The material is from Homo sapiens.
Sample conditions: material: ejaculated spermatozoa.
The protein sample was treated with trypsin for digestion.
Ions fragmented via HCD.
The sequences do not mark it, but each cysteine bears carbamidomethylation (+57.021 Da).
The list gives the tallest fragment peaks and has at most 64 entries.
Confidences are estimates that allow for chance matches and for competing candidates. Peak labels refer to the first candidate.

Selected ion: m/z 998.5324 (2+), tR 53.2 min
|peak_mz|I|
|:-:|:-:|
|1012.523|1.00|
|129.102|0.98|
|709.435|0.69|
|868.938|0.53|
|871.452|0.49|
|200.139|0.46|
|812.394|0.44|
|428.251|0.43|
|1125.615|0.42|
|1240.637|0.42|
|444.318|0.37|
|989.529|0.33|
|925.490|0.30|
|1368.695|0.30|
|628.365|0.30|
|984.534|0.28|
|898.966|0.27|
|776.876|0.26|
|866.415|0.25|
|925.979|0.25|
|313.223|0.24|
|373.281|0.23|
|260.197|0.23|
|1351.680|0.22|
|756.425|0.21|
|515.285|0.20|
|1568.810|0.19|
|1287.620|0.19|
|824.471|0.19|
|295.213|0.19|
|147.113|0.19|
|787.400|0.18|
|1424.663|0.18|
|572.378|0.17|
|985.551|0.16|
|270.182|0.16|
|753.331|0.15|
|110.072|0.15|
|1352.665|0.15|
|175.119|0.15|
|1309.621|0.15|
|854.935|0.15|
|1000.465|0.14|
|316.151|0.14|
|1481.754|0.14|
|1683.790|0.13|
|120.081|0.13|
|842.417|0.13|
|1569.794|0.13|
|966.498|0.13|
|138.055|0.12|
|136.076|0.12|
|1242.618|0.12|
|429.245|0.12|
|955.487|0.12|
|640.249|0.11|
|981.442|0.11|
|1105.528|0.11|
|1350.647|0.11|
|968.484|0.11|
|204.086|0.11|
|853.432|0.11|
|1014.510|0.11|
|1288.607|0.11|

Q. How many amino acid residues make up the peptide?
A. It has 18 residues.

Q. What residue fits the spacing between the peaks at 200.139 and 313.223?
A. Delta = 113.084; match: leucine or isoleucine (L/I) (residue mass 113.084).

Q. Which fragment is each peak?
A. 147.11: y1 +K; 260.20: y2 +L; 373.28: y3 +L; 444.32: y4 +A; 572.38: y5 +Q; 709.44: y6 +H; 824.47: y7 +D; 1012.52: y9 +GM; 1125.62: y10 +I; 1240.64: y11 +D; 1368.70: y12 +Q; 1568.81: y14 +SL; 842.42: y15++ +D; 898.97: y16++ +L; 200.14: b2 +AK; 313.22: b3 +L; 428.25: b4 +D; 515.29: b5 +S; 628.37: b6 +L; 756.43: b7 +Q; 871.45: b8 +D; 984.53: b9 +I; 1287.62: b12 +GMD; 776.88: b14++ +HQ; 812.39: b15++ +A; 868.94: b16++ +L; 129.10: y1-H2O; 1351.68: y12-NH3; 295.21: b3-H2O; 853.43: b8-H2O; 989.53: p-H2O++; 316.15: LDS internal; 110.07: immonium H

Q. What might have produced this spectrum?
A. AKLDSLQDIGMDHQALLK [0.99]

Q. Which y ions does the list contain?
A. y1, y2, y3, y4, y5, y6, y7, y9, y10, y11, y12, y14, y15 and y16.